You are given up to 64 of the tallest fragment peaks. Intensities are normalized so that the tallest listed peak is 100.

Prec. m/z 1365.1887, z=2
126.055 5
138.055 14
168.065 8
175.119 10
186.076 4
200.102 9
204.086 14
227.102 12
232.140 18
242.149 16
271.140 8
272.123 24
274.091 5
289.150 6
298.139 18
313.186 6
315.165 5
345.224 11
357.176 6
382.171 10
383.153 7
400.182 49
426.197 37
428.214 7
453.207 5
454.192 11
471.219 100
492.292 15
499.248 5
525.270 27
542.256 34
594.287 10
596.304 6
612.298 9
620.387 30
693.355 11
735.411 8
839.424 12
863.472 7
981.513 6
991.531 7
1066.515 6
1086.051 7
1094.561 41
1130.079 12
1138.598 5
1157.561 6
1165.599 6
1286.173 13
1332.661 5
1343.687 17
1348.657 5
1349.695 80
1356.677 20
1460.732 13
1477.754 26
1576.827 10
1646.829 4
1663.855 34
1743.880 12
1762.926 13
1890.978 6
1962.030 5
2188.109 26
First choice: (+43.01)-DLQAAPEAQVSVQPNFQQDKFLGR
How sure: confident
PTMs: carbamylation on the N-terminus | Molecular formula: C119H185N35O39 | Theoretical neutral mass: 2728.3569 Da | Matched intensity: 80% | Bonds covered: 20 of 23
Assignments: 175.119 [y(1)], 200.102 [int. QA], 227.102 [int. PE], 232.140 [y(2)], 242.149 [int. LQ], 271.140 [int. QAA], 272.123 [b(2)], 298.139 [int. APE], 313.186 [int. LQA], 315.165 [int. QVS], 345.224 [y(3)], 382.171 [b(3)-H2O], 383.153 [b(3)-NH3], 400.182 [b(3)], 426.197 [int. PEAQ], 428.214 [int. EAQV], 453.207 [b(4)-H2O], 454.192 [b(4)-NH3], 471.219 [b(4)], 492.292 [y(4)], 542.256 [b(5)], 612.298 [int. PEAQVS], 620.387 [y(5)], 735.411 [y(6)], 863.472 [y(7)], 981.513 [y(17)²⁺], 991.531 [y(8)], 1066.515 [b(10)], 1086.051 [y(19)-NH3²⁺], 1094.561 [y(19)²⁺], 1130.079 [y(20)²⁺], 1138.598 [y(9)], 1165.599 [y(21)²⁺], 1286.173 [y(23)²⁺], 1332.661 [y(11)-NH3], 1349.695 [y(11)], 1356.677 [prec-NH3²⁺], 1460.732 [y(12)-NH3], 1576.827 [y(13)], 1646.829 [y(14)-NH3], 1663.855 [y(14)], 1762.926 [y(15)], 1890.978 [y(16)], 1962.030 [y(17)], 2188.109 [y(19)]

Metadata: Sample origin: Homo sapiens. The sample: material: urine; clinical group: healthy; extract: protein fraction (ultrafiltration retentate, digested); fraction: fraction 3-5; method: LC-MS/MS, Q Exactive. The fragmentation method was HCD.